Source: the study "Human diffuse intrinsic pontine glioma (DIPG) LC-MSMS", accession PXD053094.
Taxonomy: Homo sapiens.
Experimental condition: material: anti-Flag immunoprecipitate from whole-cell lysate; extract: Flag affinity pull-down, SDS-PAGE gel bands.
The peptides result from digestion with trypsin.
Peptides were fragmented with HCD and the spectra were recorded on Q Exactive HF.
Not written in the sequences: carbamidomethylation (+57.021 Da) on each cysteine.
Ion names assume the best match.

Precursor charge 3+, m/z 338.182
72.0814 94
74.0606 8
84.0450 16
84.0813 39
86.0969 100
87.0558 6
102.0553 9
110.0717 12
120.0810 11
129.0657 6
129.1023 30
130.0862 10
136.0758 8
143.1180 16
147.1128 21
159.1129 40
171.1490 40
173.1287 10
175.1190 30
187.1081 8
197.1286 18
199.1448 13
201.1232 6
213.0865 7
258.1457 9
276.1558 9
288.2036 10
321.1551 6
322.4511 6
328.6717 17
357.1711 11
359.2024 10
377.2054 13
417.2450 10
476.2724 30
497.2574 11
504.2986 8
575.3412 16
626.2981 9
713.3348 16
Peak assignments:
m/z 175.1190: y1 +R
m/z 497.2574: y4 +GHQ
m/z 626.2981: y5 +E
m/z 713.3348: y6 +S
m/z 357.1711: y6++
m/z 187.1081: b2 +SV
m/z 159.1129: a2
m/z 173.1287: internal LS-CO
m/z 201.1232: internal LS
m/z 72.0814: imm V
m/z 84.0450: imm E-H2O
m/z 86.0969: imm L/I
m/z 102.0553: imm E
m/z 110.0717: imm H
Possible peptides: {"SVLSEGHQR": "75%", "other": "25%"}
Neutral mass: 1011.524 Da